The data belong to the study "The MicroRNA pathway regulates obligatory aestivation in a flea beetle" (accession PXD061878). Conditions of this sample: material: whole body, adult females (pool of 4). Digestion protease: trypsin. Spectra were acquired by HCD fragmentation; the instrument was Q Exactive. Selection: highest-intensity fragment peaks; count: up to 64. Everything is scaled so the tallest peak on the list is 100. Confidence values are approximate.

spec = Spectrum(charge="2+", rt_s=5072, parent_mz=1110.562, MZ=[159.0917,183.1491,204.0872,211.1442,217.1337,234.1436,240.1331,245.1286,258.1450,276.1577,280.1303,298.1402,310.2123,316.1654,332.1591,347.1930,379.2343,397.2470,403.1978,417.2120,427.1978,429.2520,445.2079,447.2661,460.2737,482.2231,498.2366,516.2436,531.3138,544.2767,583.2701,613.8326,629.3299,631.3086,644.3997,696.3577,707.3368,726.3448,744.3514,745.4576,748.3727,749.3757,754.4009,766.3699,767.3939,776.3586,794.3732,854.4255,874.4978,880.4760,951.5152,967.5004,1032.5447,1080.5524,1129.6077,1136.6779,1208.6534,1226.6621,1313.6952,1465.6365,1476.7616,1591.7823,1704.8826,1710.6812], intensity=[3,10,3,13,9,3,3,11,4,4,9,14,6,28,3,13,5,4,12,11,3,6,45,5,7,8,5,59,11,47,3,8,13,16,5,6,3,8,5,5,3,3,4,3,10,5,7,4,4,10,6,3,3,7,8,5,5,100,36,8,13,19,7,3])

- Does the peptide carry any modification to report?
  Yes. Reportable: acetylation on the N-terminus.

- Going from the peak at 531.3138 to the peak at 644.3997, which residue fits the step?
  Measured gap 113.0859 versus residue mass 113.0841: a match to leucine or isoleucine (L/I).

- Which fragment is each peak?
  y(2) +EK (276.1577) | y(3) +A (347.1930) | y(4) +L (460.2737) | y(5) +A (531.3138) | y(6) +L (644.3997) | y(7) +T (745.4576) | y(8) +E (874.4978) | y(10) +SA (1032.5447) | y(11) +P (1129.6077) | y(12) +P (1226.6621) | y(12)++ (613.8326) | y(13) +S (1313.6952) | y(14) +Y (1476.7616) | y(15) +D (1591.7823) | y(16) +L (1704.8826) | b(3) +(ac)-ASP (298.1402) | b(4) +F (445.2079) | b(5) +A (516.2436) | b(6) +L (629.3299) | b(7) +D (744.3514) | y(2)-H2O (258.1450) | y(12)-H2O (1208.6534) | b(3)-H2O (280.1303) | b(4)-H2O (427.1978) | b(5)-H2O (498.2366) | b(7)-H2O (726.3448) | a(4) (417.2120) | PF-CO internal (217.1337) | PF internal (245.1286) | PFA internal (316.1654) | SPF internal (332.1591) | SPFA internal (403.1978) | PFAL internal (429.2520) | PPSAE internal (482.2231) | PFALD internal (544.2767) | PPSAET internal (583.2701) | PFALDY internal (707.3368)

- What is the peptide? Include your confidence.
  (ac)-ASPFALDYSPPSAETLALAEK (99%)

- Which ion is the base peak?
  m/z 1226.6621 corresponds to y(12), i.e. the last 12 residues (PPSAETLALAEK), charge 1+.

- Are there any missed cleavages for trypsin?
  It has none.

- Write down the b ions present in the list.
  b3, b4, b5, b6 and b7.